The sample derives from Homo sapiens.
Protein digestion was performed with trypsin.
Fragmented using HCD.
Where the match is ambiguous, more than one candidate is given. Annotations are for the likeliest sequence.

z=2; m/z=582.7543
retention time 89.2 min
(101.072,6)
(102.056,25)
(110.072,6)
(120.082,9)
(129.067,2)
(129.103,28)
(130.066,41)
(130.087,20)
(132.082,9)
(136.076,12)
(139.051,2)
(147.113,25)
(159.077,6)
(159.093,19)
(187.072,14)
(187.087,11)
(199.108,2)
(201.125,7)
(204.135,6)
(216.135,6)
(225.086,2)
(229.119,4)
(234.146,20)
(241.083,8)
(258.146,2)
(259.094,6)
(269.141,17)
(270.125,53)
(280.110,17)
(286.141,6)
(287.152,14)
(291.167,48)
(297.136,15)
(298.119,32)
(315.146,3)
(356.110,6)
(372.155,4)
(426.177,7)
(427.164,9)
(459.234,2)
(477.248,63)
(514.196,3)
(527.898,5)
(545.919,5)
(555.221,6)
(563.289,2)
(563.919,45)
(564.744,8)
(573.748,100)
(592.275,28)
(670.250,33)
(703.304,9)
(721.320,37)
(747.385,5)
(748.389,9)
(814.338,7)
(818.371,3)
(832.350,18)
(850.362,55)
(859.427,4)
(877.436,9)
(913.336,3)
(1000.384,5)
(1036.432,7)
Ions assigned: 147.113 -> y1+ +K, 234.146 -> y2+ +S, 291.167 -> y3+ +G, 477.248 -> y4+ +W, 592.275 -> y5+ +D, 721.320 -> y6+ +E, 850.362 -> y7+ +E, 315.146 -> b2+ +QW, 129.103 -> y1-H2O+, 130.087 -> y1-NH3+, 216.135 -> y2-H2O+, 459.234 -> y4-H2O+, 703.304 -> y6-H2O+, 832.350 -> y7-H2O+, 297.136 -> b2-H2O+, 298.119 -> b2-NH3+, 426.177 -> b3-H2O+, 427.164 -> b3-NH3+, 555.221 -> b4-H2O+, 670.250 -> b5-H2O+, 1000.384 -> b8-H2O+, 101.072 -> a1+, 287.152 -> a2+, 573.748 -> prec-H2O++, 241.083 -> internal-EE-H2O, 259.094 -> internal-EE, 102.056 -> immonium E, 159.093 -> immonium W
Best candidate: QWEEDWGSK - 99%
Mods: none | Molecular formula: C52H69N13O18 | From protein: Harmonin (USH1C, Q9Y6N9) | Organism: Homo sapiens | Measured neutral mass: 1163.494 Da | Residues the ladder does not order: Q1-W2